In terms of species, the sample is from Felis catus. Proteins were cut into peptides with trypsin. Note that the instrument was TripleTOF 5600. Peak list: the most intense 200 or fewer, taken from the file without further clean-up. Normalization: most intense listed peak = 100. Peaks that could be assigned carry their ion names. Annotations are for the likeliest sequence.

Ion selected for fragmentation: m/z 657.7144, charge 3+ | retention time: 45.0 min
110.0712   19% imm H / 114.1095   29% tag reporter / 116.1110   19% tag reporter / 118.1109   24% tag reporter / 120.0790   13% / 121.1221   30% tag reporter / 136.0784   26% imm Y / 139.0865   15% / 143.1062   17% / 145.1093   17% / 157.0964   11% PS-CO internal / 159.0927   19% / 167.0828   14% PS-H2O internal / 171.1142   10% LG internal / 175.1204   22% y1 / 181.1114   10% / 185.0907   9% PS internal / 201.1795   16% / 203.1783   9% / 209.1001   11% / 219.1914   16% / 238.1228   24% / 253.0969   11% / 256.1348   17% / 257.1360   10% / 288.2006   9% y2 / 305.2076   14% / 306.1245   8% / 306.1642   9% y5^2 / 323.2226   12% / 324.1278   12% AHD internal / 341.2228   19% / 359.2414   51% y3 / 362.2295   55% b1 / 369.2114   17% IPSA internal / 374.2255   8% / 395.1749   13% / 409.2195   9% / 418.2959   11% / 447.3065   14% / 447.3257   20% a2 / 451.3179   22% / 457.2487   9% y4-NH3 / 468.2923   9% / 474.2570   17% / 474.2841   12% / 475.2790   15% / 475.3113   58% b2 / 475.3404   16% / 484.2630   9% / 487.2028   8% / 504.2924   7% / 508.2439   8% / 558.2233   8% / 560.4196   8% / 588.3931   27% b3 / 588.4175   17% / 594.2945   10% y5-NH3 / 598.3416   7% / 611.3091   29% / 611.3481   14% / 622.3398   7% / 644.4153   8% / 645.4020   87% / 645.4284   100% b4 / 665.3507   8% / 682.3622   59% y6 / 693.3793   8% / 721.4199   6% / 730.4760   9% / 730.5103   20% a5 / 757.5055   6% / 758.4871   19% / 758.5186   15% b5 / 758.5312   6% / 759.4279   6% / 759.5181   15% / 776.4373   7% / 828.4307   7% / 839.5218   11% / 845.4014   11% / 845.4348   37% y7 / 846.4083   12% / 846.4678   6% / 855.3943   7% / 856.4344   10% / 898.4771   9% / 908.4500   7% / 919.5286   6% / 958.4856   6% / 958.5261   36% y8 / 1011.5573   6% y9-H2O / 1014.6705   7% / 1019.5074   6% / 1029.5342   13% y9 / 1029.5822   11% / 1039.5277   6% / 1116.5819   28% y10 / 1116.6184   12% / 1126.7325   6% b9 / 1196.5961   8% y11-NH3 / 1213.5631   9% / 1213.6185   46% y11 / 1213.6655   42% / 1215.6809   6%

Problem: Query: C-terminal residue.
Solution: R, arginine.

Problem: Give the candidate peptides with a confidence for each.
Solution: [iTRAQ8plex]-GLLGIPSALYAHDALR (99%)

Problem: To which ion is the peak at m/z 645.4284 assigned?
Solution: m/z 645.4284 is assigned as b4, that is, the first 4 residues (GLLG), charge 1+.